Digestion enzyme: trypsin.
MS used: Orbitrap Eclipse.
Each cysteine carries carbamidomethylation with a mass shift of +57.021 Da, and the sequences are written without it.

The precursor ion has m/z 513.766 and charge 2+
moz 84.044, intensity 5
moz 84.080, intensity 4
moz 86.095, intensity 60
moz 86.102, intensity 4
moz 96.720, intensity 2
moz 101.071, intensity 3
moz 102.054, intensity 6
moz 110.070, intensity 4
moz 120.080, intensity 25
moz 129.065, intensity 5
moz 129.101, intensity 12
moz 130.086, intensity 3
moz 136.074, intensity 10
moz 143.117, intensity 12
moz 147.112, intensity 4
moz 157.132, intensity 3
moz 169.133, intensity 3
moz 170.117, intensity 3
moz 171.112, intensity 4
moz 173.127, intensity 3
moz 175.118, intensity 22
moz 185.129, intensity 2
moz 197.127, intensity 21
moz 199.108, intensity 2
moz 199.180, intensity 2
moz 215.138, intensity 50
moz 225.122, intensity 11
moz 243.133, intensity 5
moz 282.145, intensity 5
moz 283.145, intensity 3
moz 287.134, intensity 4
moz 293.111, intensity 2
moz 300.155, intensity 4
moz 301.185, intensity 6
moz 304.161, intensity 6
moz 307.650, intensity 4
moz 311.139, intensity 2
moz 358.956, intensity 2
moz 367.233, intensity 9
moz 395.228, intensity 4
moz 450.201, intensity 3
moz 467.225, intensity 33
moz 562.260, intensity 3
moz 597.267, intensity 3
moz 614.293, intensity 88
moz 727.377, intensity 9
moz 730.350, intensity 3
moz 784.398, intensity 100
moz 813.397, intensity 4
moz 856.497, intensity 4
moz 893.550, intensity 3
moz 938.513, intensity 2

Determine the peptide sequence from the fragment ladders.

Precursor record: m/z 513.766 | charge 2+ | neutral mass 1025.517 Da.

The y ladder begins at 19.018 (water plus a proton) and is read from the C-terminus:
y1 175.118: +156.100 = R
y2 304.161: +129.043 = E
y3 467.225: +163.064 = Y
y4 614.293: +147.068 = F
y5 727.377: +113.084 = L/I
y6 784.398: +57.021 = G
Subtracting the last y ion from MH+: 242.13 = a gap that could be E + L/I, or K + N

b series, N-terminal residue first, counted from a proton (1.007):
b2 243.133: +242.126 = a gap that could be E + L/I, or K + N
b3 300.155: +57.022 = G

Putting the steps together: <gap 242.126>GLFYER. This is not a full sequence. Mass does not tell L from I, so L stands for either.

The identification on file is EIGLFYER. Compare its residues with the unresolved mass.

The gap of 242.126 is EI, calculated 242.127.
The peptide's calculated mass is 1025.518 Da.

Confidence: firm, 99%
Explained peaks: y1 = 175.12 | y2 = 304.16 | y3 = 467.23 | y4 = 614.29 | y4 2+ = 307.65 | y5 = 727.38 | y6 = 784.40 | b2 = 243.13 | b3 = 300.16 | y2-NH3 = 287.13 | y3-NH3 = 450.20 | y4-NH3 = 597.27 | b2-H2O = 225.12 | b3-H2O = 282.15 | b4-H2O = 395.23 | a1 = 102.05 | a2 = 215.14 | IG-CO internal = 143.12 | IG internal = 171.11 | FY-CO internal = 283.15 | YE internal = 293.11 | FY internal = 311.14 | imm E-H2O = 84.04 | imm L/I = 86.10 | imm F = 120.08 | imm Y = 136.07